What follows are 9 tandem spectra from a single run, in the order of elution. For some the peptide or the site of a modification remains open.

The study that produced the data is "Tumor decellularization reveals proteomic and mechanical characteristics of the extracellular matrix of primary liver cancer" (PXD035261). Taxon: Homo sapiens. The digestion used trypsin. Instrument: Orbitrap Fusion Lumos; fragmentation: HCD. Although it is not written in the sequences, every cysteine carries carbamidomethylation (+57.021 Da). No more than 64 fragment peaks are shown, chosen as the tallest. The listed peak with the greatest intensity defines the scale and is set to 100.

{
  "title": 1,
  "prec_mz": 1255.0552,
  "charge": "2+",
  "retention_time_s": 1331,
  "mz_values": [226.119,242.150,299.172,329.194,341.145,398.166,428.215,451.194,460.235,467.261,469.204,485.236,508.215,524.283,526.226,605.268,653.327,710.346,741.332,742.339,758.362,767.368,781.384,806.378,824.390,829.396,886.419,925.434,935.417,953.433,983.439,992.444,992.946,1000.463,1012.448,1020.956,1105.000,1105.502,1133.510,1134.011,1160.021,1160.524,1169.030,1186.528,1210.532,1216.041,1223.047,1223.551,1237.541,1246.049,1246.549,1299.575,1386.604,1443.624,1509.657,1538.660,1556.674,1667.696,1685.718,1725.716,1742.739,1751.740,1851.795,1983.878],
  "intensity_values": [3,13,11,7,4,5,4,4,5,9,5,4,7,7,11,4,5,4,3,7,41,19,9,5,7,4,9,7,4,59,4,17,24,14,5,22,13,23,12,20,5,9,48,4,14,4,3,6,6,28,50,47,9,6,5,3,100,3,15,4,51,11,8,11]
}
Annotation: 1556.674 = y16 | 953.433 = b11 | 1742.739 = y18 | 1246.549 = parent-NH3++ | 1169.030 = y25++ | 1299.575 = y13 | 758.362 = y7 | 1246.049 = parent-H2O++ | 992.946 = y20++ isotope | 1105.502 = y23++ isotope | 1020.956 = y21++ | 1134.011 = y24++ isotope | 767.368 = b9 | 992.444 = y20++ | 1685.718 = y17 | 1210.532 = b14 | 1000.463 = y10 | 1105.000 = y23++ | 242.150 = int. P(ox)K | 1133.510 = y24++ | 1983.878 = y20 | 1751.740 = b20 | 526.226 = b7 | 299.172 = int. GP(ox)K | 1386.604 = y14 | 467.261 = int. PAGP(ox)K | 886.419 = y9 | 1160.524 = y25-NH3++ | 824.390 = b10 | 524.283 = int. PAGP(ox)KG | 925.434 = a11 | 508.215 = b7-H2O | 329.194 = y3 | 1443.624 = y15 | 1012.448 = y21-NH3++ | 398.166 = b5 | 1509.657 = b17 | 806.378 = b10-H2O | 469.204 = b6 | 460.235 = y4 | 1160.021 = y25-H2O++ | 935.417 = b11-H2O | 983.439 = y10-NH3 | 1186.528 = y12 | 1725.716 = y18-NH3 | 341.145 = int. DAGP | 428.215 = int. P(ox)KGE | 829.396 = y8 | 451.194 = b6-H2O | 1538.660 = y16-H2O | 741.332 = y7-NH3 | 226.119 = int. AGP | 1667.696 = y17-H2O
Leading candidate: GDAGPAGP(ox)KGEP(ox)GSP(ox)GENGAP(ox)GQMGPR, more likely than not

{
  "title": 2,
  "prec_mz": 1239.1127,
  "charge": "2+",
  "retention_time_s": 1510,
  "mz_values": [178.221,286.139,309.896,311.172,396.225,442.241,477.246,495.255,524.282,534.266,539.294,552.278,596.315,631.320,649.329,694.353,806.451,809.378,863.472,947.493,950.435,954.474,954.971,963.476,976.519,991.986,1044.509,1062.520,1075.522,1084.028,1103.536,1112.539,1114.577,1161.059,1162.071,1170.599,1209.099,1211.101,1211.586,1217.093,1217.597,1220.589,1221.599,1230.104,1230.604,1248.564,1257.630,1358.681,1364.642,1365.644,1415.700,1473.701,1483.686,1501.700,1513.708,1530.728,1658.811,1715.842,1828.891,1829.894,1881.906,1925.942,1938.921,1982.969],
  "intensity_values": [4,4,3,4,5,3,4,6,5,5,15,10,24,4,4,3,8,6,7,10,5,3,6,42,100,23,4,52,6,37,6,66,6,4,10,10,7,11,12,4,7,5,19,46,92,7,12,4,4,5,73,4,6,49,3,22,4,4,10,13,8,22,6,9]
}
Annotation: 976.519 = y10 | 1230.604 = parent-NH3++ | 1415.700 = y15 | 1112.539 = y24++ | 1062.520 = b12 | 1501.700 = b17 | 1230.104 = parent-H2O++ | 963.476 = y20++ | 1084.028 = y23++ | 596.315 = y6 | 991.986 = y21++ | 1925.942 = y20 | 1530.728 = y16 | 539.294 = y5 | 1829.894 = y19 isotope | 1257.630 = y13 | 1828.891 = y19 | 947.493 = b11 | 1162.071 = y25++ | 552.278 = b7 | 1170.599 = y12 | 1982.969 = y21 | 806.451 = y8 | 1881.906 = b21 | 863.472 = y9 | 1103.536 = b25++ | 495.255 = b6 | 954.971 = y20-NH3++ | 1075.522 = y23-NH3++ | 1938.921 = b22 | 1483.686 = b17-H2O | 396.225 = int. PP(ox)GK | 524.282 = a7 | 534.266 = b7-H2O | 1220.589 = b14 | 1365.644 = b16 isotope | 649.329 = b8 | 1473.701 = a17 | 1044.509 = b12-H2O | 631.320 = b8-H2O | 311.172 = b4 | 1715.842 = y18 | 1358.681 = y14 | 1658.811 = y17 | 477.246 = b6-H2O | 1364.642 = b16 | 442.241 = y4 | 1513.708 = y16-NH3 | 954.474 = y20-H2O++
Leading candidate: GPVGPSGPP(ox)GKDGTSGHP(ox)GPIGPP(ox)GPR, more likely than not

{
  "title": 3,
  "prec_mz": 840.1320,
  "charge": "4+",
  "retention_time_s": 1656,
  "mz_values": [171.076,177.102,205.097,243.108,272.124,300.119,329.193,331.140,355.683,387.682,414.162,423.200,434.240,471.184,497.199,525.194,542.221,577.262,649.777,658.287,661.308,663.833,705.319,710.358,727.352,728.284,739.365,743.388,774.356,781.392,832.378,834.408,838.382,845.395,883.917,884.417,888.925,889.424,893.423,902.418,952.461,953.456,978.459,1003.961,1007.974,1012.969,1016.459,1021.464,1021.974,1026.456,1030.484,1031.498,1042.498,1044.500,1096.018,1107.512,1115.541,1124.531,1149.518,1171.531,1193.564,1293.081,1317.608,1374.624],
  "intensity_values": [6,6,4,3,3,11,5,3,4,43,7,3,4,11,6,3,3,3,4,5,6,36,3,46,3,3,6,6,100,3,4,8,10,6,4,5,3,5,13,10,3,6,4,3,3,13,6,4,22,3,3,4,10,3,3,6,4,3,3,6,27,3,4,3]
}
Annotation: none made
Leading candidate: not identified

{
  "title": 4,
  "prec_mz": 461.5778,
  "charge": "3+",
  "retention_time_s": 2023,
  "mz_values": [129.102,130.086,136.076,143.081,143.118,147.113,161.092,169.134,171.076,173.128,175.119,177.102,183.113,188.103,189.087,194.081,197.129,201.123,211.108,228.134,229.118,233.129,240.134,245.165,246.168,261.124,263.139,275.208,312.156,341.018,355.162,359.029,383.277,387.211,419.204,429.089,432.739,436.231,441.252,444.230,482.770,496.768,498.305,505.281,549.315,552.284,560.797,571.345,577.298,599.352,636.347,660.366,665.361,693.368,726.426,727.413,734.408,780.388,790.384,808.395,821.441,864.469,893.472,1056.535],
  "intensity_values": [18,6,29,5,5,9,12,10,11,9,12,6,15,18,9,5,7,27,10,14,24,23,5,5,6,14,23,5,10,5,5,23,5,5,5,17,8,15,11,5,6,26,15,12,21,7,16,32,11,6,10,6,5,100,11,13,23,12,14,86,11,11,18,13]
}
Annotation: 496.768 = b9++ | 263.139 = y2 | 560.797 = b10++ | 498.305 = b4 | 727.413 = b7 | 864.469 = b8 | 432.739 = b8++ | 552.284 = b10-NH3++ | 599.352 = b5 | 383.277 = b3
Leading candidate: RLLDTAGHQQPF, highly likely
Modifications: none
Molecular formula: C61H95N19O18
Theoretical neutral mass: 1381.7102 Da
Precursor mass error: +1.0 ppm

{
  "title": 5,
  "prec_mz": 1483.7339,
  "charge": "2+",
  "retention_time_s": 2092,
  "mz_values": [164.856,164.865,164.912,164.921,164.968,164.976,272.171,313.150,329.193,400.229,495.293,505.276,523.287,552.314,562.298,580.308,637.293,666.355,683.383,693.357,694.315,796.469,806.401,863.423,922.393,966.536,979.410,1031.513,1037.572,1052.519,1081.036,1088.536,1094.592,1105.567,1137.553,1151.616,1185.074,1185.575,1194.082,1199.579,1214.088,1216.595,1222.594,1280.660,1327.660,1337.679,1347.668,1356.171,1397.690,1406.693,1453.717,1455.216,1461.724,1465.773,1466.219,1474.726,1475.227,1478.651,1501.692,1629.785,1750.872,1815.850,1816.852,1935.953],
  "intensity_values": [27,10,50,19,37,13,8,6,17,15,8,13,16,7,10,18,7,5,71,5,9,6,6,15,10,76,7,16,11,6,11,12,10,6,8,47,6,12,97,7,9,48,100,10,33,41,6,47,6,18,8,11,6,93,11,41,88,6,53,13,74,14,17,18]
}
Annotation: 1222.594 = y27++ | 1194.082 = y26++ | 1465.773 = y16 | 1475.227 = parent-NH3++ | 966.536 = y10 | 1750.872 = y19 | 683.383 = y7 | 1501.692 = b17 | 1216.595 = b14 | 1151.616 = y13 | 1356.171 = y30++ | 1337.679 = y15 | 1474.726 = parent-H2O++ | 1327.660 = y29++ | 1935.953 = y21 | 1406.693 = y31++ | 580.308 = b7 | 329.193 = y3 | 1816.852 = b20 isotope | 523.287 = b6 | 1031.513 = b12 | 863.423 = b10 | 400.229 = y4 | 1815.850 = b20 | 505.276 = b6-H2O | 1629.785 = b18 | 1088.536 = b13 | 1185.575 = y26-NH3++ | 1455.216 = y32++ | 1037.572 = y11 | 1081.036 = y24++ | 562.298 = b7-H2O | 1094.592 = y12 | 1280.660 = y14 | 1214.088 = y27-NH3++ | 495.293 = a6 | 1137.553 = y25++ | 272.171 = y2 | 552.314 = a7 | 1397.690 = y31-H2O++ | 1347.668 = y30-NH3++ | 1185.074 = y26-H2O++ | 313.150 = b4 | 1052.519 = y23++ | 796.469 = y8 | 806.401 = b9 | 693.357 = b8 | 666.355 = y7-NH3
Leading candidate: GPTGPIGP(ox)P(ox)GPAGQP(ox)GDKGEGGAP(ox)GLP(ox)GIAGPR, more likely than not

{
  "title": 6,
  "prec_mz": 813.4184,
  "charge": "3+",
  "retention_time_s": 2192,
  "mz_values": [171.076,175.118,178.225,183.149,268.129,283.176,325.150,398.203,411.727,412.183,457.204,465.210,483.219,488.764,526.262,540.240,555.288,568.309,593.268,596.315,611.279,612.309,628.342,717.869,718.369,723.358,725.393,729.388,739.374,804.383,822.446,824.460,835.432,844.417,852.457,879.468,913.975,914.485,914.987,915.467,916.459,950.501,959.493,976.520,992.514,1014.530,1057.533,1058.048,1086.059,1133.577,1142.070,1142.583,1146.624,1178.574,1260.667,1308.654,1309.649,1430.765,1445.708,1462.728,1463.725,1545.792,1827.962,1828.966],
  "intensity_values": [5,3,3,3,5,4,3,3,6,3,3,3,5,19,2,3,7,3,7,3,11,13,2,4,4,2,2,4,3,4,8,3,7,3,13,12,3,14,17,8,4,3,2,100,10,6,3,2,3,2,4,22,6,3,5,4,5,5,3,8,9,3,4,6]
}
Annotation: 976.520 = y10 | 1142.583 = y25++ | 488.764 = y10++ | 914.987 = y19++ isotope | 914.485 = y19++ | 612.309 = y6 | 879.468 = y9 | 611.279 = b8 | 1463.725 = b17 isotope | 1462.728 = b17 | 822.446 = y8 | 593.268 = b8-H2O | 555.288 = y5 | 1146.624 = y12 | 411.727 = y8++ | 1828.966 = y19 isotope | 483.219 = b6 | 268.129 = b3 | 171.076 = int. P(ox)G | 1260.667 = y13 | 1430.765 = y15 | 1827.962 = y19 | 283.176 = int. PGK | 913.975 = b21++ | 325.150 = b4 | 465.210 = b6-H2O | 1445.708 = b17-NH3 | 1545.792 = y16 | 412.183 = b5 | 1086.059 = y24++ | 1178.574 = b14 | 457.204 = int. P(ox)GSAGA | 540.240 = b7 | 568.309 = int. PGKDGL | 175.118 = y1 | 398.203 = int. PGKD | 1133.577 = y25-H2O++ | 723.358 = b17-NH3++ | 959.493 = y10-NH3 | 725.393 = y7
Leading candidate: GPP(ox)GSAGAPGKDGLNGLPGPIGPP(ox)GP(ox)R, less likely; else GPP(ox)GSAGAPGKDGLNGLPGPIGP(ox)P(ox)GPR, less likely

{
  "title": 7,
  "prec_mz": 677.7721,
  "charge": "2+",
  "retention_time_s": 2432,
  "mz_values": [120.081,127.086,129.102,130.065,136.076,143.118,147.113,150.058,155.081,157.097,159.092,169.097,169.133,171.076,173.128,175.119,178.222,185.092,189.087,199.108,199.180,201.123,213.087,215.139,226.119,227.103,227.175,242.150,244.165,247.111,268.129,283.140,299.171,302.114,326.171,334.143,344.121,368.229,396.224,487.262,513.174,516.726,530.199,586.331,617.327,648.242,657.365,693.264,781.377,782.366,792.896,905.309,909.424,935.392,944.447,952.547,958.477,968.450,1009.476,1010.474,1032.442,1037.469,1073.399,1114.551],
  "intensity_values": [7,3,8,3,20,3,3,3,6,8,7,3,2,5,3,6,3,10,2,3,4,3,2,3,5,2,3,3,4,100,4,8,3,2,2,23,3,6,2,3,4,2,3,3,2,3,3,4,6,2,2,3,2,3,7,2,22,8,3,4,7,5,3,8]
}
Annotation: 247.111 = y2 | 334.143 = y3 | 136.076 = immonium Y | 185.092 = int. SP | 129.102 = int. GV-CO | 157.097 = int. GV | 159.092 = immonium W | 693.264 = b5 | 513.174 = b4-NH3 | 530.199 = b4 | 905.309 = b8-NH3 | 150.058 = y1 | 344.121 = int. DNN | 302.114 = b2
Leading candidate: WDNNYGDGVSPM, almost certain
Modifications: none
Molecular formula: C58H79N15O21S
Theoretical neutral mass: 1353.5296 Da
Precursor mass error: +0.1 ppm

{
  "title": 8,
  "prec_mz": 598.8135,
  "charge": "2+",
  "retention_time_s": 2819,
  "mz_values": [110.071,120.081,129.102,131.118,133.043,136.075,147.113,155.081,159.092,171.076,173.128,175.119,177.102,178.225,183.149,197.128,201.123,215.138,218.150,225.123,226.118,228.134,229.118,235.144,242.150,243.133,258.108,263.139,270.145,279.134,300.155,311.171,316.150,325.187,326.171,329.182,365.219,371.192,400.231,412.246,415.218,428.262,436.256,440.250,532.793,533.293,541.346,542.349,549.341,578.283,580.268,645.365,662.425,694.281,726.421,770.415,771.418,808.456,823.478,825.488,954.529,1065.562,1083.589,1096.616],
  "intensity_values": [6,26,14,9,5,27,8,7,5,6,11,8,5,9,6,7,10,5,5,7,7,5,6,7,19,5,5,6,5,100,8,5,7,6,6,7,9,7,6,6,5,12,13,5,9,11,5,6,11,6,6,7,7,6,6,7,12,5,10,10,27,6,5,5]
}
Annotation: 279.134 = y2 | 136.075 = immonium Y | 242.150 = int. IGA | 226.118 = int. GAP | 235.144 = a2 | 316.150 = int. VSE | 263.139 = b2 | 578.283 = b5 | 415.218 = int. VSEV
Leading candidate: YVSEVVIGAPY, about even

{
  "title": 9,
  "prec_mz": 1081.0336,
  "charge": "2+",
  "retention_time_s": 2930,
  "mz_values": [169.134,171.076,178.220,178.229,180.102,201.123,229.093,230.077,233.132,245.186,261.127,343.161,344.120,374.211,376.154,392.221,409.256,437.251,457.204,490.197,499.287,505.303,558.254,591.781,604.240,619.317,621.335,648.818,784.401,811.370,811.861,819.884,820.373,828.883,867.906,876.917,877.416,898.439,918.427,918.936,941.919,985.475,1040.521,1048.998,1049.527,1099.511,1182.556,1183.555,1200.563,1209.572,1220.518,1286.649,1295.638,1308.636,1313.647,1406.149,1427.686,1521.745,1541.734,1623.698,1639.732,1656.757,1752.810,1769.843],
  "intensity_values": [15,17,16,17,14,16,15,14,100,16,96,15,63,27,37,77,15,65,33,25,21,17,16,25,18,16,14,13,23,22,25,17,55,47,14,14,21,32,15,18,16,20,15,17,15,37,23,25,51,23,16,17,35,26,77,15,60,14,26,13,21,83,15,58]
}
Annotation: 233.132 = int. IM(ox)-CO | 261.127 = int. IM(ox) | 1656.757 = b15 | 1313.647 = b12 | 392.221 = y3 | 437.251 = b4 | 344.120 = int. NND | 1427.686 = b13 | 1769.843 = b16 | 820.373 = b15-NH3++ | 1200.563 = b11 | 828.883 = b15++ | 376.154 = int. DIM(ox) | 1099.511 = b10 | 1295.638 = b12-H2O | 457.204 = int. LNND | 898.439 = b8 | 374.211 = y3-H2O | 1541.734 = b14 | 591.781 = b11-H2O++ | 490.197 = int. NDIM(ox) | 1183.555 = b11-H2O isotope | 1182.556 = b11-H2O | 784.401 = b7 | 1639.732 = b15-NH3 | 877.416 = b16-NH3++ isotope | 985.475 = b9 | 819.884 = b15-H2O++ | 505.303 = y4 | 245.186 = y2 | 201.123 = b2 | 1752.810 = b16-NH3 | 409.256 = a4 | 229.093 = int. NN | 343.161 = int. NDI | 230.077 = int. ND | 876.917 = b16-NH3++ | 621.335 = b6 | 648.818 = b12-NH3++
Leading candidate: SIVHPSYNSNTLNNDIM(ox)LI, almost certain
Modifications: oxidation on M17
Molecular formula: C93H149N25O32S
Theoretical neutral mass: 2160.0521 Da
Precursor mass error: +0.2 ppm